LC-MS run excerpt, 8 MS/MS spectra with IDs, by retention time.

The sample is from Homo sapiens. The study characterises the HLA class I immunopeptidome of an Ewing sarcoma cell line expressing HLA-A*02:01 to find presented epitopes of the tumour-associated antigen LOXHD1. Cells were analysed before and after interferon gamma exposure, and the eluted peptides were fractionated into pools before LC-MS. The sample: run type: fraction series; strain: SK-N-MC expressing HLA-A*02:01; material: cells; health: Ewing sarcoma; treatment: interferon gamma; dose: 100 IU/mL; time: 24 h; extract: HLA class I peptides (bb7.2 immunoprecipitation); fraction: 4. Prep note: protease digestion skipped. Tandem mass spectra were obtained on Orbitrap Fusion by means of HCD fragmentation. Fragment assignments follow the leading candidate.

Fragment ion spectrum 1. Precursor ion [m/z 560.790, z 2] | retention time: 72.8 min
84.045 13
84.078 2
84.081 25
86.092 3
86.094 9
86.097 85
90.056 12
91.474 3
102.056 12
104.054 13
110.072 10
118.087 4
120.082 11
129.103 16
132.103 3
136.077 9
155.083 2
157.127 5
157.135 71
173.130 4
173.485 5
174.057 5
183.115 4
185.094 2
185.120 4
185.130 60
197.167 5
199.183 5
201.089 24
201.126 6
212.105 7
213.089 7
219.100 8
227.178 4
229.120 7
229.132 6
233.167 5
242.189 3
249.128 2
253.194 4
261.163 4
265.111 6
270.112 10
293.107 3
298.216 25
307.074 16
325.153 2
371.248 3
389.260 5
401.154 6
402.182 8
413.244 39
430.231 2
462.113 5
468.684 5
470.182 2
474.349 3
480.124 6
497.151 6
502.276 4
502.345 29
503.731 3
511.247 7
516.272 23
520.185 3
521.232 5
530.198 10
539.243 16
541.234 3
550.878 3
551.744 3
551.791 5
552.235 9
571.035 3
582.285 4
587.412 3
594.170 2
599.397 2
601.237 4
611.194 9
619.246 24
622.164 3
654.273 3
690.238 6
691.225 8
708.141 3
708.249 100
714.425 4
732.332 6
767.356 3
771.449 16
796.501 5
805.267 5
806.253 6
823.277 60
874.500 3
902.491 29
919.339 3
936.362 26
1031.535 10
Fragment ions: 90.056 = y1 +A, 219.100 = y2 +E, 619.246 = y6, 732.332 = y7 +L, 242.189 = b2 +KL, 389.260 = b3 +F, 502.345 = b4 +L, 599.397 = b5 +P, 714.425 = b6 +D, 771.449 = b7 +G, 902.491 = b8 +M, 1031.535 = b9 +E, 516.272 = b9++, 201.089 = y2-H2O, 601.237 = y6-H2O, 371.248 = b3-H2O, 474.349 = a4, 874.500 = a8, 551.791 = precursor-H2O++, 270.112 = internal PDG, 401.154 = internal PDGM, 530.198 = internal PDGME, 84.045 = imm. E-H2O, 84.081 = imm. K-NH3, 86.097 = imm. L/I, 102.056 = imm. E, 104.054 = imm. M, 120.082 = imm. F
Candidate: KLFLPDGMEA
Reliability: confident
Alternative assignments: n/a
Backbone bonds with an ion: 8 of 9; Species: Homo sapiens; Measured neutral mass: 1119.565 Da

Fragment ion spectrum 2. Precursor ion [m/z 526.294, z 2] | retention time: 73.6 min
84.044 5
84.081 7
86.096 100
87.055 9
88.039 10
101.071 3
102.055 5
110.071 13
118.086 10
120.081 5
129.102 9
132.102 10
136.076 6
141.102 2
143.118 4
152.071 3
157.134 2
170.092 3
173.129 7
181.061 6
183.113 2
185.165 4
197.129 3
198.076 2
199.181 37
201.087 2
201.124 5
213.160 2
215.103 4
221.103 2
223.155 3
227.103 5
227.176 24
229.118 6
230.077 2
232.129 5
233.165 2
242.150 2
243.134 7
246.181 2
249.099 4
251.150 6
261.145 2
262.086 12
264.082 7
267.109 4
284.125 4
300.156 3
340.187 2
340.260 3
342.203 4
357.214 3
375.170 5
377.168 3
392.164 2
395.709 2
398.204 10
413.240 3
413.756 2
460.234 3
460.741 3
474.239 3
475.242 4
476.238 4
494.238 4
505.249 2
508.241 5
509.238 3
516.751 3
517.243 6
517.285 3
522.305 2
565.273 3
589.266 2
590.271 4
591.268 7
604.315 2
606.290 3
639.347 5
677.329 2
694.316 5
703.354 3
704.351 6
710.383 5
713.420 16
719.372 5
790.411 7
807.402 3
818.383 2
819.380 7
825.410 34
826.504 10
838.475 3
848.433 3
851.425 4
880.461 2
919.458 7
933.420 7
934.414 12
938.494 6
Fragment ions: 132.102 = y1 +L, 261.145 = y2 +E, 398.204 = y3 +H, 639.347 = y5 +LQ, 710.383 = y6 +A, 825.410 = y7 +D, 938.494 = y8 +L, 227.176 = b2 +LL, 342.203 = b3 +D, 413.240 = b4 +A, 460.741 = b8++, 243.134 = y2-H2O, 509.238 = y4-NH3, 807.402 = y7-H2O, 199.181 = a2, 517.285 = precursor-H2O++, 201.124 = internal LD-CO, 229.118 = internal LD, 242.150 = internal LQ, 249.099 = internal HE-H2O, 267.109 = internal HE, 300.156 = internal LDA, 84.044 = imm. E-H2O, 86.096 = imm. L/I, 88.039 = imm. D, 101.071 = imm. Q, 102.055 = imm. E, 110.071 = imm. H
Candidate: LLDALQHEL
Reliability: confident
Alternative assignments: n/a
Backbone bonds with an ion: 7 of 8; Species: Homo sapiens; Measured neutral mass: 1050.573 Da

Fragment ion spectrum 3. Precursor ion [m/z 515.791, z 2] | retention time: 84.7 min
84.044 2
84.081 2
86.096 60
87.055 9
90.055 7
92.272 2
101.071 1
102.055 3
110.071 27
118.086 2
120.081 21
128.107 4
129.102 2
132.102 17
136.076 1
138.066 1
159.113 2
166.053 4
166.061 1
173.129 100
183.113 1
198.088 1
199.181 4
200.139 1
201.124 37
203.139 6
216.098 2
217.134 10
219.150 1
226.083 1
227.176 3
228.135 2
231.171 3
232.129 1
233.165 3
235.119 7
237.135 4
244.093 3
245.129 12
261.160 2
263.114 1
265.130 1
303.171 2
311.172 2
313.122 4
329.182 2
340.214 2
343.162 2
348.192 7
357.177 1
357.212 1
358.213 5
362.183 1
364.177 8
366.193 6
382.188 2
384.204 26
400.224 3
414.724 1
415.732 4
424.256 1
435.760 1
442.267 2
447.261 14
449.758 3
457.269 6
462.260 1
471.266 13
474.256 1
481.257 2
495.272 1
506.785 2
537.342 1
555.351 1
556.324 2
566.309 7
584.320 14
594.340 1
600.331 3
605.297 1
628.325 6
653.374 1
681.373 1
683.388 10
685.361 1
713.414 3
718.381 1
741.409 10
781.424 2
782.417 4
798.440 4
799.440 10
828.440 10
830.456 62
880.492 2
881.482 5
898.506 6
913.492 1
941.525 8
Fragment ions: 90.055 = y1 +A, 203.139 = y2 +L, 683.388 = y6, 830.456 = y7 +F, 415.732 = y7++, 201.124 = b2 +SL, 348.192 = b3 +F, 447.261 = b4 +V, 584.320 = b5 +H, 681.373 = b6 +P, 828.440 = b7 +F, 414.724 = b7++, 941.525 = b8 +L, 471.266 = b8++, 183.113 = b2-H2O, 566.309 = b5-H2O, 462.260 = b8-H2O++, 173.129 = a2, 556.324 = a5, 653.374 = a6, 506.785 = precursor-H2O++, 217.134 = internal PF-CO, 233.165 = internal LF-CO, 235.119 = internal HP, 237.135 = internal VH, 245.129 = internal PF, 261.160 = internal LF, 358.213 = internal PFL, 382.188 = internal HPF, 384.204 = internal FVH, 481.257 = internal FVHP, 495.272 = internal HPFL, 86.096 = imm. L/I, 110.071 = imm. H, 120.081 = imm. F
Candidate: SLFVHPFLA
Reliability: confident
Alternative assignments: n/a
Backbone bonds with an ion: 7 of 8; Species: Homo sapiens; Measured neutral mass: 1029.567 Da

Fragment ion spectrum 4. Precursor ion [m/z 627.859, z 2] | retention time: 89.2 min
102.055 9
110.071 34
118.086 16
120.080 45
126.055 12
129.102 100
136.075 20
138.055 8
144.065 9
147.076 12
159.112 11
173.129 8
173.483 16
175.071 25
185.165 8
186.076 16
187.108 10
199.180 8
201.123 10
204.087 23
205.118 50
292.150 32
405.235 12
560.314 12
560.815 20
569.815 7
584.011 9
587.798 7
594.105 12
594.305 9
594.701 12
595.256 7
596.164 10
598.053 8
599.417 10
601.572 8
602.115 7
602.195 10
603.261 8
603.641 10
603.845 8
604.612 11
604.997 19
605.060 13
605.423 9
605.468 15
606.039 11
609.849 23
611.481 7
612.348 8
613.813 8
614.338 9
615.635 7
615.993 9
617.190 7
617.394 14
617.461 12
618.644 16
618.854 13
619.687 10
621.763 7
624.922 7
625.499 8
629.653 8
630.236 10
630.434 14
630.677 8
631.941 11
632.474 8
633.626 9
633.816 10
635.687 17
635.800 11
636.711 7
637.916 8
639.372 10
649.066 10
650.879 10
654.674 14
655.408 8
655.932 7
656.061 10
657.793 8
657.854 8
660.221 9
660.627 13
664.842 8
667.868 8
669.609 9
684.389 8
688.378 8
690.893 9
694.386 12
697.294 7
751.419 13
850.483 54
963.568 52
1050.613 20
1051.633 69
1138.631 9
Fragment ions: 118.086 = y1 +V, 205.118 = y2 +S, 292.150 = y3 +S, 405.235 = y4 +I, 694.386 = b6, 751.419 = b7 +G, 850.483 = b8 +V, 963.568 = b9 +I, 187.108 = y2-H2O, 560.314 = b11-H2O++, 618.854 = precursor-H2O++, 120.080 = imm. F
Candidate: KLFGTFGVISSV
Reliability: confident
Alternative assignments: n/a
Backbone bonds with an ion: 6 of 11; Species: Homo sapiens; Measured neutral mass: 1253.703 Da

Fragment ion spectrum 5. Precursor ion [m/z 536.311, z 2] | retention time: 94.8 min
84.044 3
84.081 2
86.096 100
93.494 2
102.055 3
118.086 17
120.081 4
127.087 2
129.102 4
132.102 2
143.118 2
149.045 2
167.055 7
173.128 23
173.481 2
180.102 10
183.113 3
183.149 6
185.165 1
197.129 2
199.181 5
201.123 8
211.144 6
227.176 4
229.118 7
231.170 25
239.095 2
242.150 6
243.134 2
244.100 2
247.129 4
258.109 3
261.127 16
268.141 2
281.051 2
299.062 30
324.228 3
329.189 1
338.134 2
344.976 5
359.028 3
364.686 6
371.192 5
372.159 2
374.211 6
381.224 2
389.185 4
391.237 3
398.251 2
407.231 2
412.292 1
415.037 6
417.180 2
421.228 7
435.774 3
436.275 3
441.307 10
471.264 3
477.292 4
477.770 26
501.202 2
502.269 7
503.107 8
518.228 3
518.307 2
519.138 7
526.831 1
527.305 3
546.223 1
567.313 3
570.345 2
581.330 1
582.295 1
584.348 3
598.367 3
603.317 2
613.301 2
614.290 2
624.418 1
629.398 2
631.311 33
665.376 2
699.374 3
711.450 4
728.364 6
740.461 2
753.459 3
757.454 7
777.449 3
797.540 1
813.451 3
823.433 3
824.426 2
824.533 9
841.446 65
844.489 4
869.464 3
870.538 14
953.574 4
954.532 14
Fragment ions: 118.086 = y1 +V, 231.170 = y2 +L, 441.307 = y4 +PL, 570.345 = y5 +E, 261.127 = b2 +LM[Oxidation], 374.211 = b3 +L, 502.269 = b4 +Q, 631.311 = b5 +E, 728.364 = b6 +P, 841.446 = b7 +L, 954.532 = b8 +L, 197.129 = b2-CH4SO, 567.313 = b5-CH4SO, 613.301 = b5-H2O, 614.290 = b5-NH3, 777.449 = b7-CH4SO, 823.433 = b7-H2O, 824.426 = b7-NH3, 603.317 = a5, 813.451 = a7, 527.305 = precursor-H2O++, 183.149 = internal PL-CO, 199.181 = internal LL-CO, 211.144 = internal PL, 227.176 = internal LL, 242.150 = internal LQ, 258.109 = internal QE, 324.228 = internal PLL, 371.192 = internal LQE, 389.185 = internal M[Oxidation]LQ, 518.228 = internal M[Oxidation]LQE, 84.044 = imm. E-H2O, 86.096 = imm. L/I, 102.055 = imm. E
Candidate: LM[Oxidation]LQEPLLV
Reliability: confident
Alternative assignments: n/a
Backbone bonds with an ion: 7 of 8; Species: Homo sapiens; Measured neutral mass: 1070.607 Da
Another precursor seems to contribute: SIIQRLLEV (2+, m/z 535.83): 201.123 = b2, 247.129 = y2, 598.367 = b5, 629.398 = y5, 711.450 = b6, 757.454 = y6, 824.533 = b7, 870.538 = y7, 953.574 = b8

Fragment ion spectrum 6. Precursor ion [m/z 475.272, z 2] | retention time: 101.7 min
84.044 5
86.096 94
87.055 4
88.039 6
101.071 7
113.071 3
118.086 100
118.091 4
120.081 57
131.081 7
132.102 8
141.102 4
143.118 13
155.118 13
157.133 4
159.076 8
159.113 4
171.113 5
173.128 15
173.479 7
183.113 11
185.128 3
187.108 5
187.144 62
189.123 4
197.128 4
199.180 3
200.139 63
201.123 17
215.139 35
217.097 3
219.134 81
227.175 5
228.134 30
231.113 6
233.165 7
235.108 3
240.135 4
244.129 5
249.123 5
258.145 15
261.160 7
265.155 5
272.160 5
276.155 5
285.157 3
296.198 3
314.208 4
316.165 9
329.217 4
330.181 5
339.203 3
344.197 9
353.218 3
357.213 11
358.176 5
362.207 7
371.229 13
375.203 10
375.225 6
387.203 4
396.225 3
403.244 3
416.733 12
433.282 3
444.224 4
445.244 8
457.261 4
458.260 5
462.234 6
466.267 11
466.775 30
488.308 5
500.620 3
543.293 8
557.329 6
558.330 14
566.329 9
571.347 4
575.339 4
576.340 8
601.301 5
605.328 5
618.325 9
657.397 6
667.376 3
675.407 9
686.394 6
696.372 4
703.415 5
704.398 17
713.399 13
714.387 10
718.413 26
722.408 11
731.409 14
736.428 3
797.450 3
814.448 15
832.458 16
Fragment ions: 118.086 = y1 +V, 219.134 = y2 +T, 488.308 = y5 +VGL, 575.339 = y6 +S, 722.408 = y7 +F, 228.134 = b2 +NL, 375.203 = b3 +F, 462.234 = b4 +S, 618.325 = b6 +VG, 731.409 = b7 +L, 832.458 = b8 +T, 201.123 = y2-H2O, 314.208 = y3-H2O, 371.229 = y4-H2O, 557.329 = y6-H2O, 704.398 = y7-H2O, 358.176 = b3-NH3, 444.224 = b4-H2O, 543.293 = b5-H2O, 601.301 = b6-NH3, 713.399 = b7-H2O, 714.387 = b7-NH3, 814.448 = b8-H2O, 87.055 = a1, 200.139 = a2, 703.415 = a7, 466.267 = precursor-H2O++, 143.118 = internal GL-CO, 159.113 = internal SV-CO, 171.113 = internal GL, 187.108 = internal SV, 217.097 = internal FS-H2O, 233.165 = internal LF-CO, 235.108 = internal FS, 244.129 = internal SVG, 261.160 = internal LF, 272.160 = internal GLT, 357.213 = internal SVGL, 86.096 = imm. L/I, 120.081 = imm. F
Candidate: NLFSVGLTV
Reliability: confident
Alternative assignments: n/a
Backbone bonds with an ion: 6 of 8; Species: Homo sapiens; Measured neutral mass: 948.529 Da
Another precursor seems to contribute: TLFTIVGTV (2+, m/z 475.78): 215.139 = b2, 276.155 = y3, 362.207 = b3, 375.225 = y4, 576.340 = b5, 675.407 = b6, 736.428 = y7

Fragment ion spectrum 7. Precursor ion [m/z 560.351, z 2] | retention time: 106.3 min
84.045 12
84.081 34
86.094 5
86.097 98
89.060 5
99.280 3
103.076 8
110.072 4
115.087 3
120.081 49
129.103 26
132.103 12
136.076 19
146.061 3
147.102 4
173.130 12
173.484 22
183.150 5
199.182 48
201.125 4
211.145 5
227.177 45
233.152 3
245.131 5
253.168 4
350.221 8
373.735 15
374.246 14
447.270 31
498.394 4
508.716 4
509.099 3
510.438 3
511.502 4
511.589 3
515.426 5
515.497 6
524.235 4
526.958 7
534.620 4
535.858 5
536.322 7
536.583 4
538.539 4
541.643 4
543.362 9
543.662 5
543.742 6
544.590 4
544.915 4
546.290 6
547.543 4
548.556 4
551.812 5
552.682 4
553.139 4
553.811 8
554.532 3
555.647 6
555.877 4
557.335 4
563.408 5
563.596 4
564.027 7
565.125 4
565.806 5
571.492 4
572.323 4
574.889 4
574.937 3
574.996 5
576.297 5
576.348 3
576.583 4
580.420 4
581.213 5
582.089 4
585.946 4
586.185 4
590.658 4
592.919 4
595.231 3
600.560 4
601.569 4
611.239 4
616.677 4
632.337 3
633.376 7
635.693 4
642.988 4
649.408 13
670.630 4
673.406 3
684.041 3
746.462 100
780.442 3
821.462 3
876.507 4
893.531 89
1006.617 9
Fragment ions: 132.103 = y1 +L, 233.152 = y2 +T, 536.322 = y4 +RF, 649.408 = y5 +L, 746.462 = y6 +P, 373.735 = y6++, 893.531 = y7 +F, 447.270 = y7++, 1006.617 = y8 +L, 227.177 = b2 +IL, 374.246 = b3 +F, 876.507 = y7-NH3, 199.182 = a2, 183.150 = internal PL-CO, 211.145 = internal PL, 245.131 = internal FP, 86.097 = imm. L/I, 120.081 = imm. F
Candidate: ILFPLRFTL
Reliability: confident
Alternative assignments: n/a
Backbone bonds with an ion: 7 of 8; Species: Homo sapiens; Measured neutral mass: 1118.687 Da

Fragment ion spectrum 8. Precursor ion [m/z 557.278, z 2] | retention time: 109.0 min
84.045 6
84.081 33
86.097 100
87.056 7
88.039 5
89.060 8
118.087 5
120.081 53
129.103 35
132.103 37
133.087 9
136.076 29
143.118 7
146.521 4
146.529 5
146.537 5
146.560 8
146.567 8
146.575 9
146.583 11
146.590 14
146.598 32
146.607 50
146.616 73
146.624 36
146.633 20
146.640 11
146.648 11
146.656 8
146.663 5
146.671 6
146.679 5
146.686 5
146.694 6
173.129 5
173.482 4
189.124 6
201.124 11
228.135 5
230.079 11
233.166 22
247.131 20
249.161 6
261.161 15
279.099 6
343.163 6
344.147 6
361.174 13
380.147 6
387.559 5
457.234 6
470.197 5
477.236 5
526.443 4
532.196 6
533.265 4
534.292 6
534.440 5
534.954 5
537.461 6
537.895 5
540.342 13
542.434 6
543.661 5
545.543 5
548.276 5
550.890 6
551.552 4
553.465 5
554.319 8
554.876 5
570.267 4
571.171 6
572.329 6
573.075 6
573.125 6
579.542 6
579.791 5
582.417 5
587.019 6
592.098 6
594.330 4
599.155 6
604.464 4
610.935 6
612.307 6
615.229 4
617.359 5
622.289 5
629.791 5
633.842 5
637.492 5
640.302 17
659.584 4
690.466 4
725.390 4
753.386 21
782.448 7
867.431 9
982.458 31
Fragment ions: 132.103 = y1 +L, 247.131 = y2 +D, 361.174 = y3 +N, 261.161 = b2 +FL, 477.236 = b4 +TD, 640.302 = b5 +Y, 753.386 = b6 +L, 867.431 = b7 +N, 982.458 = b8 +D, 343.163 = y3-H2O, 344.147 = y3-NH3, 457.234 = y4-NH3, 622.289 = b5-H2O, 233.166 = a2, 612.307 = a5, 725.390 = a6, 548.276 = precursor-H2O++, 380.147 = internal TDY, 86.097 = imm. L/I, 87.056 = imm. N, 88.039 = imm. D, 120.081 = imm. F, 136.076 = imm. Y
Candidate: FLTDYLNDL
Reliability: confident
Alternative assignments: n/a
Backbone bonds with an ion: 6 of 8; Species: Homo sapiens; Measured neutral mass: 1112.541 Da